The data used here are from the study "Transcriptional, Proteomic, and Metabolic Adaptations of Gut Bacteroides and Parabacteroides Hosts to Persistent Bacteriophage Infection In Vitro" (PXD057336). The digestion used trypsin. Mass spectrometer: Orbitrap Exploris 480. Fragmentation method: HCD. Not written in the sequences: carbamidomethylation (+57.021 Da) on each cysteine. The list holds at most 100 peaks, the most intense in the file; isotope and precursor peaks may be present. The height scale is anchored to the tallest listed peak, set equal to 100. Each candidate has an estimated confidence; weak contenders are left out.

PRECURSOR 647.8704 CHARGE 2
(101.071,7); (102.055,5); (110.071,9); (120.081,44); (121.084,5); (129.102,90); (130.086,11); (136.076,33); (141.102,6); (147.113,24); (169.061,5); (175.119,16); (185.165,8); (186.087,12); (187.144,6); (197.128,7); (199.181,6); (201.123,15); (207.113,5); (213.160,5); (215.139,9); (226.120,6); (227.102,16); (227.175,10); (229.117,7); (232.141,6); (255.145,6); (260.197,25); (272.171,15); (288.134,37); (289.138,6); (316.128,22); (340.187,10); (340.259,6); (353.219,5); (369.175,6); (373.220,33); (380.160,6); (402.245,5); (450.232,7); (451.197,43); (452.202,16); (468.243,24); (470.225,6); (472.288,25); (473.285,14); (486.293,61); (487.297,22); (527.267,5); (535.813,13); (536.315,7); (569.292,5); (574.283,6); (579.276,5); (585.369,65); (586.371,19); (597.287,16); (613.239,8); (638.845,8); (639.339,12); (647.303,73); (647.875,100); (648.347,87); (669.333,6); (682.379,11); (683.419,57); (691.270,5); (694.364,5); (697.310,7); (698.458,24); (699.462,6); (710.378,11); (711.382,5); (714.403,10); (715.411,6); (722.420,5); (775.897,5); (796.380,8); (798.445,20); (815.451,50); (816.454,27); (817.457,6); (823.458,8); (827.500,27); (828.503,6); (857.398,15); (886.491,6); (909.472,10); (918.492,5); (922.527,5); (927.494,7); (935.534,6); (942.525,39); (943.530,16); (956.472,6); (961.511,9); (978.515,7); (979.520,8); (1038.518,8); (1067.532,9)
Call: (-17.03)-QLKDEILVTPR (near certain, 99%)
Mods: cyclisation to pyroglutamate on the N-terminus | Precursor error: -2.3 ppm | Matched intensity: 33% | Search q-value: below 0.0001
Marked peaks: immonium Q at 101.071 | immonium E at 102.055 | y1 at 175.119 | a2 at 197.128 | b2-H2O at 207.113 | y2-NH3 at 255.145 | y2 at 272.171 | b3 at 353.219 | y3 at 373.220 | b4-H2O at 450.232 | b4 at 468.243 | y4 at 472.288 | y9++ at 535.813 | y9++ 13C at 536.315 | a5 at 569.292 | b5-H2O at 579.276 | y5 at 585.369 | y5 13C at 586.371 | b5 at 597.287 | prec++ at 647.875 | a6 at 682.379 | y6 at 698.458 | y6 13C at 699.462 | b6 at 710.378 | b6 13C at 711.382 | b7 at 823.458 | y7 at 827.500 | y7 13C at 828.503 | b8 at 922.527 | y8 at 942.525 | y8 13C at 943.530